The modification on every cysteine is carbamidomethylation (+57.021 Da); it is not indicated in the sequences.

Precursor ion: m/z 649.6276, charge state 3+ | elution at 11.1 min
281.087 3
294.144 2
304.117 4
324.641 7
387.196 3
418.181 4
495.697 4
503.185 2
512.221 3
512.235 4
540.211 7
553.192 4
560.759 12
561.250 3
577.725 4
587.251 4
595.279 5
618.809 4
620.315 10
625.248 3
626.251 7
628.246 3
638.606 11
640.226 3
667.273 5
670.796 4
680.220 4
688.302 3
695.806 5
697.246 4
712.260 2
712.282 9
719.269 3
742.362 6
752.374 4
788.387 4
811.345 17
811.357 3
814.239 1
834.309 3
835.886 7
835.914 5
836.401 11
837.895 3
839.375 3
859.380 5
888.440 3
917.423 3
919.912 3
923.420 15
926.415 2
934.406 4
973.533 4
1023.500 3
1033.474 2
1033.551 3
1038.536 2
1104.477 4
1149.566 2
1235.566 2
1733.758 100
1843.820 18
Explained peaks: [(294.144, "y2"), (512.235, "b10 2+"), (540.211, "b6-NH3"), (561.250, "y5-CH4SO"), (625.248, "y5"), (626.251, "b7-H2O"), (712.282, "y6"), (811.345, "y7"), (1733.758, "y16")]
Assignment: NVGDNGSHELIVSSEDM(ox)K
Confidence in the match: high
Calculated monoisotopic mass: 1945.8687 Da; Error: -4.0 ppm; Share of listed intensity explained: 38%; Bond coverage: 6 of 17; Source protein: Nucleotide exchange factor SIL1 (SIL1, Q08199); Protein positions: 101-118; Species: Saccharomyces cerevisiae; Residues the ladder does not order: N1-V2, G3-L10, S14-D16, M17-K18

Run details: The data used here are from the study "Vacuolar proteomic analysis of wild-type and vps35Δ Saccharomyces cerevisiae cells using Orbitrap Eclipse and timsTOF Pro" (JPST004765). Species of origin: Saccharomyces cerevisiae. Label-free proteomics of vacuoles isolated from wild-type and vps35Δ (retromer-deficient) Saccharomyces cerevisiae BY4741 cells harvested at stationary phase. The aim is to identify retromer cargoes that accumulate on vacuoles when retromer fails and that promote vacuolar membrane curvature linked to lipid droplet degradation. Conditions of this sample: strain: BY4741; material: isolated vacuoles; genotype: wild type; time: stationary phase. Protein digestion was performed with trypsin.